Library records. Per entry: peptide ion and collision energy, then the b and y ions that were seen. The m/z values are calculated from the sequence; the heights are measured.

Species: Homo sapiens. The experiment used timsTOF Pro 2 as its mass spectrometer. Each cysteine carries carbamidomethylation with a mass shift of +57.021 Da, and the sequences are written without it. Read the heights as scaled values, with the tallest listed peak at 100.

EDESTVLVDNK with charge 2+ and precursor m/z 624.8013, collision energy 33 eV
245.0768	70	b2
261.1557	48	y2
374.1194	83	b3
376.1827	20	y3
461.1514	61	b4
475.2511	95	y4
562.1991	26	b5
588.3351	100	y5
687.4036	36	y6
788.4512	55	y7
873.4200	30	b8
875.4833	58	y8
1004.5259	19	y9
1119.5529	40	y10

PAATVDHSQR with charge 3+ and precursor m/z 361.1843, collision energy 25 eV
240.1343	60	b3
321.6513	43	y5 2+
341.1819	79	b4
390.2096	24	y3
457.2279	63	y8 2+
527.2685	100	y4
642.2954	44	y5
741.3638	65	y6
842.4115	69	y7
913.4486	35	y8

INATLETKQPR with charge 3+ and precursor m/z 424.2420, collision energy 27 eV
272.1717	12	y2
315.1901	13	y5 2+
379.7114	17	y6 2+
400.2191	15	b4
400.2303	18	y3
436.2478	9	b8 2+
436.2534	13	y7 2+
486.7773	16	y8 2+
513.3031	6	b5
522.2958	22	y9 2+
528.3253	21	y4
579.3173	15	y10 2+
629.3729	100	y5
743.3934	8	b7
758.4155	29	y6
871.4883	25	b8
871.4996	29	y7
972.5473	12	y8
999.5469	8	b9
1043.5844	5	y9

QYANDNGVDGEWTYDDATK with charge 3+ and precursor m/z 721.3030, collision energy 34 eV
248.1605	6	y2
292.1292	18	b2
319.1976	18	y3
356.6610	7	y6 2+
363.1663	6	b3
407.1849	8	y7 2+
434.2245	13	y4
477.2092	18	b4
500.2245	18	y8 2+
549.2515	39	y5
592.2361	16	b5
650.7700	5	y11 2+
700.3043	6	y12 2+
706.2791	11	b6
712.3148	82	y6
763.3005	28	b7
813.3625	100	y7
843.3499	6	y15 2+
862.3690	5	b8
977.3959	4	b9
999.4418	47	y8
1017.4216	4	y18 2+
1034.4174	8	b10
1128.4844	5	y9
1163.4600	18	b11
1185.5059	15	y10
1300.5328	12	y11
1399.6012	9	y12
1450.5869	3	b13

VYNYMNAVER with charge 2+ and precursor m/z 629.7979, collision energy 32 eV
263.1390	27	b2
377.1819	51	b3
403.2299	36	y3
474.2671	35	y4
540.2453	56	b4
588.3100	100	y5
719.3505	57	y6
856.3658	14	b7
882.4138	22	y7
996.4567	81	y8
1159.5200	27	y9

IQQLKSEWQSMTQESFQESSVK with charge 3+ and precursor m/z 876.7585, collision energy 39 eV
242.1499	10	b2
333.2133	27	y3
370.2085	59	b3
420.2453	86	y4
483.2926	51	b4
507.2744	28	b8 2+
549.2878	36	y5
571.3036	100	b9 2+
584.7776	41	y10 2+
611.3875	36	b5
614.8196	82	b10 2+
635.3015	66	y11 2+
677.3464	32	y6
680.3399	57	b11 2+
698.4196	60	b6
700.8218	58	y12 2+
730.8638	27	b12 2+
744.3378	36	y13 2+
808.3671	58	y14 2+
824.4149	29	y7
827.4622	70	b7
859.4144	28	b14 2+
902.9304	44	b15 2+
911.4469	63	y8
1013.5414	25	b8
1040.4895	59	y9
1040.4939	75	b17 2+
1073.4915	41	y18 2+
1130.0336	29	y19 2+
1141.6000	24	b9
1168.5481	44	y10
1192.0471	64	b20 2+
1194.0629	28	y20 2+
1228.6321	50	b10
1258.0922	24	y21 2+
1269.5957	46	y11
1359.6726	11	b11
1400.6362	21	y12
1460.7202	39	b12
1487.6682	20	y13